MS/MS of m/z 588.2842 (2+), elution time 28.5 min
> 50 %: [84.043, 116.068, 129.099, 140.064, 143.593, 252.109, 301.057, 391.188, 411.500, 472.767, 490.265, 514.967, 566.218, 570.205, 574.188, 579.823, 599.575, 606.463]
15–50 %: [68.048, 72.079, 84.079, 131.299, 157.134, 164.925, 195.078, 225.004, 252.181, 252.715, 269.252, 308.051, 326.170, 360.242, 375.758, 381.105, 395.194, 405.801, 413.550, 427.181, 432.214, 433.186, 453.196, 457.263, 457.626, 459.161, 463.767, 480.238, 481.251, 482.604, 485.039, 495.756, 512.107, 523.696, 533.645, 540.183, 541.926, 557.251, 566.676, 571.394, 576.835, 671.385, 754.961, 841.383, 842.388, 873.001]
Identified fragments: none
Putative peptide: no peptide assigned
Neutral mass: 1174.554 Da

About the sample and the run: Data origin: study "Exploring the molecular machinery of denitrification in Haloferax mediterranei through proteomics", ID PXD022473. The sample analysed here came from Haloferax mediterranei ATCC 33500. Conditions of this sample: strain: R-4 (ATCC 33500); material: membrane fraction (detergent micelles); genotype: wild type; treatment: anaerobic with 50 mM nitrate (denitrifying); time: 6 days anaerobic incubation; medium: 20% salt water with 0.5% yeast extract; extract: Triton X-100 solubilised membrane proteins; method: reversed-phase peptide LC, positive ESI QTOF, Auto MS/MS. Cleaved with trypsin. For these spectra the fragmentation method was CID.